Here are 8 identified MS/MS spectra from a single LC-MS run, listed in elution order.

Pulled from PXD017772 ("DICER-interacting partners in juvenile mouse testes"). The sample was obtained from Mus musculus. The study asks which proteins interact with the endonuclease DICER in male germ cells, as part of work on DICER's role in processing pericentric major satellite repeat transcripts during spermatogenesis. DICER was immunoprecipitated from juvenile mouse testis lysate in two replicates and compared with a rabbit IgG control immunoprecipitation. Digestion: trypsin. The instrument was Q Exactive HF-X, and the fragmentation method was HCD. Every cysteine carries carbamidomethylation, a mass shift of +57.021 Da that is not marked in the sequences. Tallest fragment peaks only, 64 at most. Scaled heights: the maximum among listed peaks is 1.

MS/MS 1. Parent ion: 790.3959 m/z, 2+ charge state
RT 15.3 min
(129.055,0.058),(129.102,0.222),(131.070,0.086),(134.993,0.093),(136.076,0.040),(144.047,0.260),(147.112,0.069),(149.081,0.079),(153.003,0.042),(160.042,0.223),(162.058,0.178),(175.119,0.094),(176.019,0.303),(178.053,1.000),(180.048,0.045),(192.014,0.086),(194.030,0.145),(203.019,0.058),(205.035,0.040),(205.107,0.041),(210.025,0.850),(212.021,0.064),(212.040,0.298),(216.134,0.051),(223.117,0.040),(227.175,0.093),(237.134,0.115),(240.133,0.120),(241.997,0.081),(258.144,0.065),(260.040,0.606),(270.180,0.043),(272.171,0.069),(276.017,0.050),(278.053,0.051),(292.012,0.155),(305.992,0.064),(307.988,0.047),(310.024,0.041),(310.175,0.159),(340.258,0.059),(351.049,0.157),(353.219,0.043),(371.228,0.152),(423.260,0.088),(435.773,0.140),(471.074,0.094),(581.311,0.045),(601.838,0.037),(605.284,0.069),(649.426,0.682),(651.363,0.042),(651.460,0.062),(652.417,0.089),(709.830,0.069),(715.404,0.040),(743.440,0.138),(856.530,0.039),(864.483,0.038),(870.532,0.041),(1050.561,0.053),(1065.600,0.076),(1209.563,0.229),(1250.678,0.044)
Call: EKLPANQYTWSSR
Posterior probability: 90%
Chemical formula: C70H106N20O22; Calculated monoisotopic mass: 1578.7791 Da; Protein match: Tripeptidyl-peptidase 2 (Tpp2, Q64514); Location: 400-412; Neutral mass: 1578.777 Da
Ions assigned:
(129.055,0.058) (?),(129.102,0.222) (?),(131.070,0.086) (?),(134.993,0.093) (?),(136.076,0.040) (immonium Y),(144.047,0.260) (?),(147.112,0.069) (?),(149.081,0.079) (?),(153.003,0.042) (?),(160.042,0.223) (?),(162.058,0.178) (?),(175.119,0.094) (y1),(176.019,0.303) (?),(178.053,1.000) (?),(180.048,0.045) (?),(192.014,0.086) (?),(194.030,0.145) (?),(203.019,0.058) (?),(205.035,0.040) (?),(205.107,0.041) (?),(210.025,0.850) (?),(212.021,0.064) (?),(212.040,0.298) (?),(216.134,0.051) (?),(223.117,0.040) (?),(227.175,0.093) (?),(237.134,0.115) (?),(240.133,0.120) (b2-18),(241.997,0.081) (?),(258.144,0.065) (b2),(260.040,0.606) (?),(270.180,0.043) (?),(272.171,0.069) (?),(276.017,0.050) (?),(278.053,0.051) (?),(292.012,0.155) (?),(305.992,0.064) (?),(307.988,0.047) (?),(310.024,0.041) (?),(310.175,0.159) (?),(340.258,0.059) (?),(351.049,0.157) (?),(353.219,0.043) (b3-18),(371.228,0.152) (b3),(423.260,0.088) (?),(435.773,0.140) (?),(471.074,0.094) (?),(581.311,0.045) (?),(601.838,0.037) (?),(605.284,0.069) (y10^2),(649.426,0.682) (?),(651.363,0.042) (?),(651.460,0.062) (?),(652.417,0.089) (?),(709.830,0.069) (?),(715.404,0.040) (?),(743.440,0.138) (?),(856.530,0.039) (?),(864.483,0.038) (?),(870.532,0.041) (?),(1050.561,0.053) (?),(1065.600,0.076) (?),(1209.563,0.229) (y10),(1250.678,0.044) (?)

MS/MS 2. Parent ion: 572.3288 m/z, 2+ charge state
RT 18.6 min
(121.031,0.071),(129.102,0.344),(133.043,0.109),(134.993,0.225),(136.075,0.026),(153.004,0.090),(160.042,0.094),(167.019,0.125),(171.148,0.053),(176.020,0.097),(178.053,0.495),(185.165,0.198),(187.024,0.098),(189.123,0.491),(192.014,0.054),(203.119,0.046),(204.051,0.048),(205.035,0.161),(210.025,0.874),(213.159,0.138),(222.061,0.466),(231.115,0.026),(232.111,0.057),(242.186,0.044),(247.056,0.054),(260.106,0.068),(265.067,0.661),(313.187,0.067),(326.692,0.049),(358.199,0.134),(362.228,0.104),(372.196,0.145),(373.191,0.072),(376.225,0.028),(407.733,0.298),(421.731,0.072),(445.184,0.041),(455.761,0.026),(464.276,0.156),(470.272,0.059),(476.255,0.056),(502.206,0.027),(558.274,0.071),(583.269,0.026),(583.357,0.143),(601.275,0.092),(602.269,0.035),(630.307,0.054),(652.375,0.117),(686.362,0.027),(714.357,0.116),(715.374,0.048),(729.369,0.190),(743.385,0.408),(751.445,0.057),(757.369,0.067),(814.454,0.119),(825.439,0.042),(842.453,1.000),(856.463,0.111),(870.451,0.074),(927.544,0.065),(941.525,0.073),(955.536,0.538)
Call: IKGVGGACVLVA
Posterior probability: 90%
Chemical formula: C50H90N14O14S; Calculated monoisotopic mass: 1142.6482 Da; Protein match: Large ribosomal subunit protein uL15 (Rpl27a, P14115); Location: 137-148; Neutral mass: 1142.643 Da
Ions assigned:
(121.031,0.071) (?),(129.102,0.344) (?),(133.043,0.109) (immonium C(cam)),(134.993,0.225) (?),(136.075,0.026) (?),(153.004,0.090) (?),(160.042,0.094) (?),(167.019,0.125) (?),(171.148,0.053) (?),(176.020,0.097) (?),(178.053,0.495) (?),(185.165,0.198) (?),(187.024,0.098) (?),(189.123,0.491) (y2),(192.014,0.054) (?),(203.119,0.046) (?),(204.051,0.048) (?),(205.035,0.161) (?),(210.025,0.874) (?),(213.159,0.138) (?),(222.061,0.466) (?),(231.115,0.026) (?),(232.111,0.057) (?),(242.186,0.044) (b2),(247.056,0.054) (?),(260.106,0.068) (?),(265.067,0.661) (?),(313.187,0.067) (?),(326.692,0.049) (?),(358.199,0.134) (?),(362.228,0.104) (?),(372.196,0.145) (b8^2),(373.191,0.072) (CVL internal),(376.225,0.028) (?),(407.733,0.298) (?),(421.731,0.072) (b9^2),(445.184,0.041) (?),(455.761,0.026) (?),(464.276,0.156) (?),(470.272,0.059) (?),(476.255,0.056) (?),(502.206,0.027) (?),(558.274,0.071) (?),(583.269,0.026) (?),(583.357,0.143) (b7),(601.275,0.092) (?),(602.269,0.035) (?),(630.307,0.054) (?),(652.375,0.117) (?),(686.362,0.027) (?),(714.357,0.116) (?),(715.374,0.048) (?),(729.369,0.190) (?),(743.385,0.408) (b8),(751.445,0.057) (?),(757.369,0.067) (?),(814.454,0.119) (a9),(825.439,0.042) (?),(842.453,1.000) (b9),(856.463,0.111) (?),(870.451,0.074) (?),(927.544,0.065) (a10),(941.525,0.073) (?),(955.536,0.538) (b10)

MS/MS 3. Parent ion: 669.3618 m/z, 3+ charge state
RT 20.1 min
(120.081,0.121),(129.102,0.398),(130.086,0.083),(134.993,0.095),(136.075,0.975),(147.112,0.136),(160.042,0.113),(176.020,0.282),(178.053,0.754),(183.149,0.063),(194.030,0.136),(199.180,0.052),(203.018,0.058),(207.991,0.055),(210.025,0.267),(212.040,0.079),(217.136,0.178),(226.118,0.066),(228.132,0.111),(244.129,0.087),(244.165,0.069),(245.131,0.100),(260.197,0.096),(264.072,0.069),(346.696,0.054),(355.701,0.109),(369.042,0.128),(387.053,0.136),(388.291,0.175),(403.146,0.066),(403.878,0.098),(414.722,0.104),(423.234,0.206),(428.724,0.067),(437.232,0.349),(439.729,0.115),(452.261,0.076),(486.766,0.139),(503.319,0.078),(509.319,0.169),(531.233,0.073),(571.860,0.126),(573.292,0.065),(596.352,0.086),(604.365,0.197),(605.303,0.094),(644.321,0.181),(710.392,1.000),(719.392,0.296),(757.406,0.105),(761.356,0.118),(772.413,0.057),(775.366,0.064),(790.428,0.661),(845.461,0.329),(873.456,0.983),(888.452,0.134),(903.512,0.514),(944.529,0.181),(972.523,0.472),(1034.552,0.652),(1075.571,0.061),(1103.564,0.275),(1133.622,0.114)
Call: ARAPISNYVMLADTDKIK
Posterior probability: 99%
Chemical formula: C88H148N24O27S; Calculated monoisotopic mass: 2005.0666 Da; Protein match: Endoribonuclease Dicer (Dicer1, Q8R418); Location: 553-570; Neutral mass: 2005.064 Da
Ions assigned:
(120.081,0.121) (?),(129.102,0.398) (y1-18),(130.086,0.083) (y1-17),(134.993,0.095) (?),(136.075,0.975) (immonium Y),(147.112,0.136) (y1),(160.042,0.113) (?),(176.020,0.282) (?),(178.053,0.754) (?),(183.149,0.063) (?),(194.030,0.136) (?),(199.180,0.052) (?),(203.018,0.058) (?),(207.991,0.055) (?),(210.025,0.267) (?),(212.040,0.079) (?),(217.136,0.178) (ML-28 internal),(226.118,0.066) (?),(228.132,0.111) (?),(244.129,0.087) (DK internal),(244.165,0.069) (?),(245.131,0.100) (ML internal),(260.197,0.096) (y2),(264.072,0.069) (?),(346.696,0.054) (b7-18^2),(355.701,0.109) (b7^2),(369.042,0.128) (?),(387.053,0.136) (?),(388.291,0.175) (y3),(403.146,0.066) (ADTD internal),(403.878,0.098) (?),(414.722,0.104) (?),(423.234,0.206) (?),(428.724,0.067) (?),(437.232,0.349) (b8^2),(439.729,0.115) (?),(452.261,0.076) (y8^2),(486.766,0.139) (b9^2),(503.319,0.078) (y4),(509.319,0.169) (b5),(531.233,0.073) (?),(571.860,0.126) (?),(573.292,0.065) (?),(596.352,0.086) (b6),(604.365,0.197) (y5),(605.303,0.094) (?),(644.321,0.181) (?),(710.392,1.000) (b7),(719.392,0.296) (y6),(757.406,0.105) (?),(761.356,0.118) (?),(772.413,0.057) (y7-18),(775.366,0.064) (?),(790.428,0.661) (y7),(845.461,0.329) (a8),(873.456,0.983) (b8),(888.452,0.134) (?),(903.512,0.514) (y8),(944.529,0.181) (a9),(972.523,0.472) (b9),(1034.552,0.652) (y9),(1075.571,0.061) (a10),(1103.564,0.275) (b10),(1133.622,0.114) (y10)

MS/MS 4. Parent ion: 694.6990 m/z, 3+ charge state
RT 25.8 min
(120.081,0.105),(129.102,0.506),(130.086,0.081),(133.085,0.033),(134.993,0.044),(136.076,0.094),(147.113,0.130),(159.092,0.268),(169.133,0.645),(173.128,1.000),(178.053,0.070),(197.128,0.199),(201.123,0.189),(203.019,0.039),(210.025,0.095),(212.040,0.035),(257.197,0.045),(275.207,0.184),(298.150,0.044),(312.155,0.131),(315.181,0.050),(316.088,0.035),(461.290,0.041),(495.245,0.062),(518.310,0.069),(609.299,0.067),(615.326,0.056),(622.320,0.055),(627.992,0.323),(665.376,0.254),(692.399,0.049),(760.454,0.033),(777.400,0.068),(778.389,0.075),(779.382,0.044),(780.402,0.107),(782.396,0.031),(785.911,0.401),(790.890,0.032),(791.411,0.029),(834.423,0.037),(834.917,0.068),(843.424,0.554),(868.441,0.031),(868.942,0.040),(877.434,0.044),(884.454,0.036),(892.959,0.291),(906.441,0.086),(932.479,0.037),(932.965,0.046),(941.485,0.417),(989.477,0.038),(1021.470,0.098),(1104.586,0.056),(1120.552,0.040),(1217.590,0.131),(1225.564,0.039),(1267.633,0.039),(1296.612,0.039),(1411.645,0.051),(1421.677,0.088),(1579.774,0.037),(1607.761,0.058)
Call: SLPVDFRYPNLDFGWKK
Posterior probability: 99%
Chemical formula: C100H144N24O25; Calculated monoisotopic mass: 2081.0734 Da; Protein match: Endoribonuclease Dicer (Dicer1, Q8R418); Location: 1084-1100; Neutral mass: 2081.075 Da
Ions assigned:
(120.081,0.105) (immonium F),(129.102,0.506) (y1-18),(130.086,0.081) (y1-17),(133.085,0.033) (?),(134.993,0.044) (?),(136.076,0.094) (immonium Y),(147.113,0.130) (y1),(159.092,0.268) (immonium W),(169.133,0.645) (PV-28 internal),(173.128,1.000) (a2),(178.053,0.070) (?),(197.128,0.199) (PV internal),(201.123,0.189) (b2),(203.019,0.039) (?),(210.025,0.095) (?),(212.040,0.035) (?),(257.197,0.045) (y2-18),(275.207,0.184) (y2),(298.150,0.044) (?),(312.155,0.131) (PVD internal),(315.181,0.050) (WK internal),(316.088,0.035) (?),(461.290,0.041) (y3),(495.245,0.062) (?),(518.310,0.069) (y4),(609.299,0.067) (?),(615.326,0.056) (PVDFR internal),(622.320,0.055) (?),(627.992,0.323) (y15^3),(665.376,0.254) (y5),(692.399,0.049) (?),(760.454,0.033) (?),(777.400,0.068) (y12-17^2),(778.389,0.075) (PVDFRY internal),(779.382,0.044) (?),(780.402,0.107) (y6),(782.396,0.031) (?),(785.911,0.401) (y12^2),(790.890,0.032) (?),(791.411,0.029) (?),(834.423,0.037) (y13-18^2),(834.917,0.068) (y13-17^2),(843.424,0.554) (y13^2),(868.441,0.031) (?),(868.942,0.040) (?),(877.434,0.044) (?),(884.454,0.036) (y14-17^2),(892.959,0.291) (y14^2),(906.441,0.086) (?),(932.479,0.037) (y15-18^2),(932.965,0.046) (y15-17^2),(941.485,0.417) (y15^2),(989.477,0.038) (?),(1021.470,0.098) (?),(1104.586,0.056) (y9),(1120.552,0.040) (?),(1217.590,0.131) (?),(1225.564,0.039) (?),(1267.633,0.039) (?),(1296.612,0.039) (?),(1411.645,0.051) (?),(1421.677,0.088) (?),(1579.774,0.037) (?),(1607.761,0.058) (?)

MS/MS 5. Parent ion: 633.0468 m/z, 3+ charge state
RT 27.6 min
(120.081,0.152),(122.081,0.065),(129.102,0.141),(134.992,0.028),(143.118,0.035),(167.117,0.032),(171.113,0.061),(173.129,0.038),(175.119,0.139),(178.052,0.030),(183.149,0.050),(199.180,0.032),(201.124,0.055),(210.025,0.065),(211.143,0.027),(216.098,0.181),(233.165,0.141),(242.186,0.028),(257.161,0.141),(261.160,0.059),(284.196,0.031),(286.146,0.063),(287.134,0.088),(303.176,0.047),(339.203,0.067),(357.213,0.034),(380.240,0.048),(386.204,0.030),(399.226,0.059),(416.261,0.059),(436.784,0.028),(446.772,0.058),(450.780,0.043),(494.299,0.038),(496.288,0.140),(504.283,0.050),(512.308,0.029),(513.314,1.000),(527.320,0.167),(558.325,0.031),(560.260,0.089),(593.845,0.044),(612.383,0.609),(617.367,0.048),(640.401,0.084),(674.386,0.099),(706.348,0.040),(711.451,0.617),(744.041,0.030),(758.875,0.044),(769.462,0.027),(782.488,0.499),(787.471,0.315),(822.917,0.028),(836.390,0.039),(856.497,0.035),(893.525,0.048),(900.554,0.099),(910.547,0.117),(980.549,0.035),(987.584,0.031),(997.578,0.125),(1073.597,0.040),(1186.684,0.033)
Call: FLKDLGLLSQAVVPLQR
Posterior probability: 99%
Chemical formula: C88H149N23O23; Calculated monoisotopic mass: 1896.1197 Da; Protein match: Nephrocystin-3 (Nphp3, Q7TNH6); Location: 947-963; Neutral mass: 1896.119 Da
Ions assigned:
(120.081,0.152) (immonium F),(122.081,0.065) (?),(129.102,0.141) (?),(134.992,0.028) (?),(143.118,0.035) (LG-28 internal),(167.117,0.032) (?),(171.113,0.061) (LG internal),(173.129,0.038) (LS-28 internal),(175.119,0.139) (y1),(178.052,0.030) (?),(183.149,0.050) (PL-28 internal),(199.180,0.032) (?),(201.124,0.055) (LS internal),(210.025,0.065) (?),(211.143,0.027) (PL internal),(216.098,0.181) (SQ internal),(233.165,0.141) (a2),(242.186,0.028) (LK internal),(257.161,0.141) (y4^2),(261.160,0.059) (b2),(284.196,0.031) (LGL internal),(286.146,0.063) (?),(287.134,0.088) (SQA internal),(303.176,0.047) (y2),(339.203,0.067) (PLQ internal),(357.213,0.034) (LKD internal),(380.240,0.048) (?),(386.204,0.030) (SQAV internal),(399.226,0.059) (DLGL internal),(416.261,0.059) (y3),(436.784,0.028) (?),(446.772,0.058) (?),(450.780,0.043) (b8^2),(494.299,0.038) (b9^2),(496.288,0.140) (y4-17),(504.283,0.050) (b4),(512.308,0.029) (?),(513.314,1.000) (y4),(527.320,0.167) (?),(558.325,0.031) (b10^2),(560.260,0.089) (?),(593.845,0.044) (b11^2),(612.383,0.609) (y5),(617.367,0.048) (b5),(640.401,0.084) (?),(674.386,0.099) (b6),(706.348,0.040) (?),(711.451,0.617) (y6),(744.041,0.030) (?),(758.875,0.044) (?),(769.462,0.027) (b7-18),(782.488,0.499) (y7),(787.471,0.315) (b7),(822.917,0.028) (?),(836.390,0.039) (?),(856.497,0.035) (?),(893.525,0.048) (y8-17),(900.554,0.099) (b8),(910.547,0.117) (y8),(980.549,0.035) (y9-17),(987.584,0.031) (b9),(997.578,0.125) (y9),(1073.597,0.040) (?),(1186.684,0.033) (b11)

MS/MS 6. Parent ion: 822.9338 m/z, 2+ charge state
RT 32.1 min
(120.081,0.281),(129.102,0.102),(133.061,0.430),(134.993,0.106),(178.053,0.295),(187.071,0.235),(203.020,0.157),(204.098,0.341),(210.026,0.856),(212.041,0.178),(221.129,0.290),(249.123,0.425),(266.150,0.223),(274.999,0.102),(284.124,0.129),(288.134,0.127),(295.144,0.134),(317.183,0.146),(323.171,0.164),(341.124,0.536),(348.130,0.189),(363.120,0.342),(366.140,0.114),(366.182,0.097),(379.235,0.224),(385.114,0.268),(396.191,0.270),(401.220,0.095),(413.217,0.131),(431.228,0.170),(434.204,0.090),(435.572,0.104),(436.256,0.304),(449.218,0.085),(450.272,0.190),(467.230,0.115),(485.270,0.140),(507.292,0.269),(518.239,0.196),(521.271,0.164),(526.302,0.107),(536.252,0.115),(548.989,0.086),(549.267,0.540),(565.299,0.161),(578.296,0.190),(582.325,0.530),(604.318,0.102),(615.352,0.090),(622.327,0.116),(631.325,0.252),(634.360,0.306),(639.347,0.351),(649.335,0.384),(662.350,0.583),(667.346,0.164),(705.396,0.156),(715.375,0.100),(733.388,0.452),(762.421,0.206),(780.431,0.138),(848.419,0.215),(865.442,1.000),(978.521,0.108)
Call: TFFASLLPEGPPALAN
Posterior probability: 99%
Chemical formula: C78H117N17O22; Calculated monoisotopic mass: 1643.8559 Da; Protein match: Homocysteine-responsive endoplasmic reticulum-resident ubiquitin-like domain member 1 protein (Herpud1, Q9JJK5); Location: 376-391; Neutral mass: 1643.853 Da
Ions assigned:
(120.081,0.281) (immonium F),(129.102,0.102) (?),(133.061,0.430) (y1),(134.993,0.106) (?),(178.053,0.295) (?),(187.071,0.235) (y2-17),(203.020,0.157) (?),(204.098,0.341) (y2),(210.026,0.856) (?),(212.041,0.178) (?),(221.129,0.290) (a2),(249.123,0.425) (b2),(266.150,0.223) (PPA internal),(274.999,0.102) (?),(284.124,0.129) (PEG internal),(288.134,0.127) (?),(295.144,0.134) (FF internal),(317.183,0.146) (y3),(323.171,0.164) (GPPA internal),(341.124,0.536) (?),(348.130,0.189) (?),(363.120,0.342) (?),(366.140,0.114) (?),(366.182,0.097) (FFA internal),(379.235,0.224) (PPAL internal),(385.114,0.268) (?),(396.191,0.270) (b3),(401.220,0.095) (?),(413.217,0.131) (?),(431.228,0.170) (?),(434.204,0.090) (?),(435.572,0.104) (?),(436.256,0.304) (?),(449.218,0.085) (b4-18),(450.272,0.190) (PPALA internal),(467.230,0.115) (b4),(485.270,0.140) (y5),(507.292,0.269) (?),(518.239,0.196) (?),(521.271,0.164) (?),(526.302,0.107) (?),(536.252,0.115) (b5-18),(548.989,0.086) (?),(549.267,0.540) (PEGPPA internal),(565.299,0.161) (y6-17),(578.296,0.190) (?),(582.325,0.530) (y6),(604.318,0.102) (?),(615.352,0.090) (?),(622.327,0.116) (?),(631.325,0.252) (?),(634.360,0.306) (?),(639.347,0.351) (y7),(649.335,0.384) (b6-18),(662.350,0.583) (?),(667.346,0.164) (b6),(705.396,0.156) (?),(715.375,0.100) (?),(733.388,0.452) (?),(762.421,0.206) (b7-18),(780.431,0.138) (b7),(848.419,0.215) (y9-17),(865.442,1.000) (y9),(978.521,0.108) (y10)

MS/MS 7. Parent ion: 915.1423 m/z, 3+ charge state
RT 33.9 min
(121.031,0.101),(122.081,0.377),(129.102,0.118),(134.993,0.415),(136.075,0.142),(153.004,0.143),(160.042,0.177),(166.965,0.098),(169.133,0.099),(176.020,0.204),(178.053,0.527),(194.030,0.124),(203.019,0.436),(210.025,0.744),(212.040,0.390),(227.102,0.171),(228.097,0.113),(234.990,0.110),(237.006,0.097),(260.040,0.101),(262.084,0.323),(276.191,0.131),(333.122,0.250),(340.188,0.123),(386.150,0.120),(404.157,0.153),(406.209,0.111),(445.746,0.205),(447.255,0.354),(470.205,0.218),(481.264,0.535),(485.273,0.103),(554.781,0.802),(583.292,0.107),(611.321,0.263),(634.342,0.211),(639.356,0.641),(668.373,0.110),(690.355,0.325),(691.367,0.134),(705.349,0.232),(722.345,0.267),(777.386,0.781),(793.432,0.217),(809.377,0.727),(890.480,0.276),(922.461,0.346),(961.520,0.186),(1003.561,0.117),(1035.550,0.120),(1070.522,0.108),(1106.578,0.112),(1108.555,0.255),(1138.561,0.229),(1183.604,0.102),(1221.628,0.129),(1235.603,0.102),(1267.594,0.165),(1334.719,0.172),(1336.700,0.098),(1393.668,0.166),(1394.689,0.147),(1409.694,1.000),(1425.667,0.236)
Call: RGPGGTLPGPAM(ox)LIPELCYLTGLTDK
Posterior probability: 90%
Chemical formula: C121H199N31O37S2; Calculated monoisotopic mass: 2742.4085 Da; Protein match: Piwi-like protein 1 (Piwil1, Q9JMB7); Location: 371-396; Neutral mass: 2742.405 Da
Ions assigned:
(121.031,0.101) (?),(122.081,0.377) (?),(129.102,0.118) (y1-18),(134.993,0.415) (?),(136.075,0.142) (immonium Y),(153.004,0.143) (?),(160.042,0.177) (?),(166.965,0.098) (?),(169.133,0.099) (?),(176.020,0.204) (?),(178.053,0.527) (?),(194.030,0.124) (?),(203.019,0.436) (?),(210.025,0.744) (?),(212.040,0.390) (?),(227.102,0.171) (?),(228.097,0.113) (?),(234.990,0.110) (?),(237.006,0.097) (?),(260.040,0.101) (?),(262.084,0.323) (?),(276.191,0.131) (?),(333.122,0.250) (?),(340.188,0.123) (IPE internal),(386.150,0.120) (?),(404.157,0.153) (?),(406.209,0.111) (?),(445.746,0.205) (b10^2),(447.255,0.354) (?),(470.205,0.218) (PGPAM(ox) internal),(481.264,0.535) (b11^2),(485.273,0.103) (?),(554.781,0.802) (b12^2),(583.292,0.107) (y10-18^2),(611.321,0.263) (b13^2),(634.342,0.211) (y6),(639.356,0.641) (b7),(668.373,0.110) (?),(690.355,0.325) (?),(691.367,0.134) (?),(705.349,0.232) (y12^2),(722.345,0.267) (?),(777.386,0.781) (?),(793.432,0.217) (b9),(809.377,0.727) (?),(890.480,0.276) (b10),(922.461,0.346) (?),(961.520,0.186) (b11),(1003.561,0.117) (?),(1035.550,0.120) (?),(1070.522,0.108) (y9),(1106.578,0.112) (?),(1108.555,0.255) (b12),(1138.561,0.229) (?),(1183.604,0.102) (y10),(1221.628,0.129) (b13),(1235.603,0.102) (?),(1267.594,0.165) (?),(1334.719,0.172) (b14),(1336.700,0.098) (?),(1393.668,0.166) (?),(1394.689,0.147) (?),(1409.694,1.000) (y12),(1425.667,0.236) (?)

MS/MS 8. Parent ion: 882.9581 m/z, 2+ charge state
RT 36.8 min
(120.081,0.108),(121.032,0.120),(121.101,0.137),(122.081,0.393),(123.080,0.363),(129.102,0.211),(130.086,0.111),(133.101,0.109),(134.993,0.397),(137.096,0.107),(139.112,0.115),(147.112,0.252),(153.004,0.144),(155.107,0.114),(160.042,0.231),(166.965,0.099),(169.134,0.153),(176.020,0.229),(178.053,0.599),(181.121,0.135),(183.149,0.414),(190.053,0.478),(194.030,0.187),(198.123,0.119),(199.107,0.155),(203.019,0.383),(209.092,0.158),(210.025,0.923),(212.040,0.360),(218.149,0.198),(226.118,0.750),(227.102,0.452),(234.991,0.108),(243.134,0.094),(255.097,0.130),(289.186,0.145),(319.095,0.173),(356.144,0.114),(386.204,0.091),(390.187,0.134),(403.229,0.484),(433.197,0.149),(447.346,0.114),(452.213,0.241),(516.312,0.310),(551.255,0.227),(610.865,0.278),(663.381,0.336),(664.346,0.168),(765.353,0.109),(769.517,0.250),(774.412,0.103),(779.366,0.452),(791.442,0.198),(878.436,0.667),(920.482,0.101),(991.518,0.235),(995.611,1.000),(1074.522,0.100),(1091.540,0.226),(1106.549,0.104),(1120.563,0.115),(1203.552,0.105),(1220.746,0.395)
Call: (ac)-M(ox)EPEPQPEPVTLLVK
Posterior probability: 90%
Chemical formula: C79H129N17O26S; Calculated monoisotopic mass: 1763.9015 Da; Protein match: Homocysteine-responsive endoplasmic reticulum-resident ubiquitin-like domain member 1 protein (Herpud1, Q9JJK5); Location: 1-15; Neutral mass: 1763.902 Da
Ions assigned:
(120.081,0.108) (?),(121.032,0.120) (?),(121.101,0.137) (?),(122.081,0.393) (?),(123.080,0.363) (?),(129.102,0.211) (y1-18),(130.086,0.111) (y1-17),(133.101,0.109) (?),(134.993,0.397) (?),(137.096,0.107) (?),(139.112,0.115) (?),(147.112,0.252) (y1),(153.004,0.144) (?),(155.107,0.114) (?),(160.042,0.231) (?),(166.965,0.099) (?),(169.134,0.153) (?),(176.020,0.229) (?),(178.053,0.599) (?),(181.121,0.135) (?),(183.149,0.414) (?),(190.053,0.478) (b1),(194.030,0.187) (?),(198.123,0.119) (?),(199.107,0.155) (?),(203.019,0.383) (?),(209.092,0.158) (?),(210.025,0.923) (?),(212.040,0.360) (?),(218.149,0.198) (?),(226.118,0.750) (?),(227.102,0.452) (?),(234.991,0.108) (?),(243.134,0.094) (?),(255.097,0.130) (b2-64),(289.186,0.145) (?),(319.095,0.173) (b2),(356.144,0.114) (?),(386.204,0.091) (?),(390.187,0.134) (?),(403.229,0.484) (?),(433.197,0.149) (?),(447.346,0.114) (?),(452.213,0.241) (?),(516.312,0.310) (?),(551.255,0.227) (?),(610.865,0.278) (y11^2),(663.381,0.336) (?),(664.346,0.168) (?),(765.353,0.109) (?),(769.517,0.250) (y7),(774.412,0.103) (?),(779.366,0.452) (?),(791.442,0.198) (?),(878.436,0.667) (?),(920.482,0.101) (?),(991.518,0.235) (?),(995.611,1.000) (y9),(1074.522,0.100) (?),(1091.540,0.226) (?),(1106.549,0.104) (?),(1120.563,0.115) (?),(1203.552,0.105) (?),(1220.746,0.395) (?)